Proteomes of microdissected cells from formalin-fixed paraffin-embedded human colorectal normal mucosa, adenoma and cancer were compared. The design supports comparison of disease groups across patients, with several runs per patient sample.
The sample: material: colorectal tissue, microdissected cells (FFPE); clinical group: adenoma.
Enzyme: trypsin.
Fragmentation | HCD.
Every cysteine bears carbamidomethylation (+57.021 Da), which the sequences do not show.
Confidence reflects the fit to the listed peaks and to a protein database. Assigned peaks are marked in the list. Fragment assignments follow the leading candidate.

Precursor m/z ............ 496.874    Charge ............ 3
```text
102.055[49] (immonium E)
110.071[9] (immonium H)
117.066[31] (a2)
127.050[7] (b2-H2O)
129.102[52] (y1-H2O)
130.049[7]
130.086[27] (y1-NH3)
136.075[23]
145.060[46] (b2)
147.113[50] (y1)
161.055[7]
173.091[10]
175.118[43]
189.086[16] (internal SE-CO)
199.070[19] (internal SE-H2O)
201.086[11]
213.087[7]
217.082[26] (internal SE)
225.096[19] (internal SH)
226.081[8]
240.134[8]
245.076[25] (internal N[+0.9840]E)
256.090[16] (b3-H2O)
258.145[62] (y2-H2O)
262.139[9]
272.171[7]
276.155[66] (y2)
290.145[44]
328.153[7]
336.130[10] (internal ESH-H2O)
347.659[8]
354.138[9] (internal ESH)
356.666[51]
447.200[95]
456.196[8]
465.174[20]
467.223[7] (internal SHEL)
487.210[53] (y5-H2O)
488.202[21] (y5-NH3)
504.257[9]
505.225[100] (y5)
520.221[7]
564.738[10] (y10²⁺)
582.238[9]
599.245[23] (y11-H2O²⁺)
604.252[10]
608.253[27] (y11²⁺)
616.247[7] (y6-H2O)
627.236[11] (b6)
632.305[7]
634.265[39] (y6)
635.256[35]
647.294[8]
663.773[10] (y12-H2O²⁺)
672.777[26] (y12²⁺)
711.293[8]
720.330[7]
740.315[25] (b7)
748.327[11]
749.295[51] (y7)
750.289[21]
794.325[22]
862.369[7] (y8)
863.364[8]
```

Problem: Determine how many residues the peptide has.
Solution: 14 residues.

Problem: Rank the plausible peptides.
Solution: GSESHELN[+0.9840]EGGDEK
How sure: 0.99